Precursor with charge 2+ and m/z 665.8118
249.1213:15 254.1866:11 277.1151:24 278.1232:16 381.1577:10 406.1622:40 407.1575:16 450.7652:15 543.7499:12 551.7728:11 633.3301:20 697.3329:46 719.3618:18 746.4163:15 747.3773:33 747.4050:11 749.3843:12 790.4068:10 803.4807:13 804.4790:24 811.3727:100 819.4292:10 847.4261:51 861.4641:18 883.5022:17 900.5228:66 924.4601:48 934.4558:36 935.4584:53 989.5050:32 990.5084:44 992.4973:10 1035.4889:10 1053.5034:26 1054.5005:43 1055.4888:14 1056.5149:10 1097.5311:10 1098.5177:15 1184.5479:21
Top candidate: FEELNM(ox)DLFR selected as M+1
Estimated confidence: 80%
Runners-up: none found
Neutral mass: 1329.609 Da (M+1 peak)
Peak labels: [(249.1213, "a2"), (277.1151, "b2"), (406.1622, "b3"), (697.3329, "y5"), (747.3773, "y6-CH4SO"), (811.3727, "y6"), (924.4601, "y7"), (989.5050, "y8-CH4SO"), (990.5084, "y8-CH4SO M+1"), (1035.4889, "y8-H2O"), (1053.5034, "y8"), (1054.5005, "y8 M+1")]

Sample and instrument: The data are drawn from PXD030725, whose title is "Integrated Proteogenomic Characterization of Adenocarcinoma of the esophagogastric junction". Organism: Homo sapiens. Experimental condition: material: esophagogastric junction tissue. Digestion enzyme: trypsin. The data come from autoflex.